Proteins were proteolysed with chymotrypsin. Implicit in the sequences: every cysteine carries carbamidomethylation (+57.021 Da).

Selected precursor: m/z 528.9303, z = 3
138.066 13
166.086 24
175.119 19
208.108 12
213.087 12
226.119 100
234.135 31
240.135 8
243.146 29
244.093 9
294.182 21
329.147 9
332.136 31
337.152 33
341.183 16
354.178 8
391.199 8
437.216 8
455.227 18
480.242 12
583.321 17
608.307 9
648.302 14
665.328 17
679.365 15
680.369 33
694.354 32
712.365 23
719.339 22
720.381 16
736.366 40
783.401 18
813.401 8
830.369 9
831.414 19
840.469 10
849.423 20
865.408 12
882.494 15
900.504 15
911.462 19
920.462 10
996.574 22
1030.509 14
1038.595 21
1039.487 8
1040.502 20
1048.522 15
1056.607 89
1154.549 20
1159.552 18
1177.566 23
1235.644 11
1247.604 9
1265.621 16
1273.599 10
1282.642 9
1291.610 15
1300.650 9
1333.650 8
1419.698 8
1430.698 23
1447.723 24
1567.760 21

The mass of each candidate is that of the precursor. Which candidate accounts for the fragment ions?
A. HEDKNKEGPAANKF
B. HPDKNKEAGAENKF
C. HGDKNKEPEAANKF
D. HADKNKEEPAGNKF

B; HPDKNKEAGAENKF.

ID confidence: 99%
Annotated peaks: 166.086 is y1, 294.182 is y2, 608.307 is y5, 665.328 is y6, 736.366 is y7, 865.408 is y8, 1235.644 is y11, 1447.723 is y13, 720.381 is b6, 849.423 is b7, 920.462 is b8, 1048.522 is b10, 1177.566 is b11, 1291.610 is b12, 1419.698 is b13, 391.199 is y3-NH3, 648.302 is y6-NH3, 719.339 is y7-NH3, 1333.650 is y12-NH3, 1430.698 is y13-NH3, 332.136 is b3-H2O, 831.414 is b7-H2O, 480.242 is b9-H2O++, 1030.509 is b10-H2O, 1159.552 is b11-H2O, 1273.599 is b12-H2O, 329.147 is EAGA internal, 341.183 is PDK internal, 455.227 is PDKN internal, 583.321 is PDKNK internal, 712.365 is PDKNKE internal